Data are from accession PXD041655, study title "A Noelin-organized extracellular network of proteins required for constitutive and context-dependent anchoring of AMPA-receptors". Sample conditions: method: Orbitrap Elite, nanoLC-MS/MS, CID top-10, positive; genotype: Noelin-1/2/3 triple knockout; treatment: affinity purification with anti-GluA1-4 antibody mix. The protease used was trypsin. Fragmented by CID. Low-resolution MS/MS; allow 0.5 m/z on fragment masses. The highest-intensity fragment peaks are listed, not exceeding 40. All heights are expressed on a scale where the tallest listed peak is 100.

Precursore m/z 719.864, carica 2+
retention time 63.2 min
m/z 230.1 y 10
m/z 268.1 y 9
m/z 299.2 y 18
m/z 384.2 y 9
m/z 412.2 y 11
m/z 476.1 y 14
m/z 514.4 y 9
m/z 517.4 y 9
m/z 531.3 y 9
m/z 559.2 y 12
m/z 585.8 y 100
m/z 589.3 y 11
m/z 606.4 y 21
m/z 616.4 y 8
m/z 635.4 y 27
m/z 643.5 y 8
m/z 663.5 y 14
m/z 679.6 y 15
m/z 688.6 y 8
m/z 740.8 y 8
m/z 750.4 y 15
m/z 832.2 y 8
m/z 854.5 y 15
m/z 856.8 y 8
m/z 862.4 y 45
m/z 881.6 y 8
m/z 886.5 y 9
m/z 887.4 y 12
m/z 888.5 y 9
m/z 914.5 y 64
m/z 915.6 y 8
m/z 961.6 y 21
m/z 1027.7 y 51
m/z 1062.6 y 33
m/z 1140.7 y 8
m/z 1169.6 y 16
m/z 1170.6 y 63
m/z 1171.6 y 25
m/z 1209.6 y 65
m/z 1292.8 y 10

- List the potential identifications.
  {"TQFTVC(cam)ILDDVK": "99%"}

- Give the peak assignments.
  476.1 [y4], 589.3 [y5 +L], 862.4 [y7 +C(cam)I], 961.6 [y8 +V], 1062.6 [y9 +T], 1209.6 [y10 +F], 230.1 [b2 +TQ], 559.2 [b5-H2O], 832.2 [b7-H2O]

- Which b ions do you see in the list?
  b2.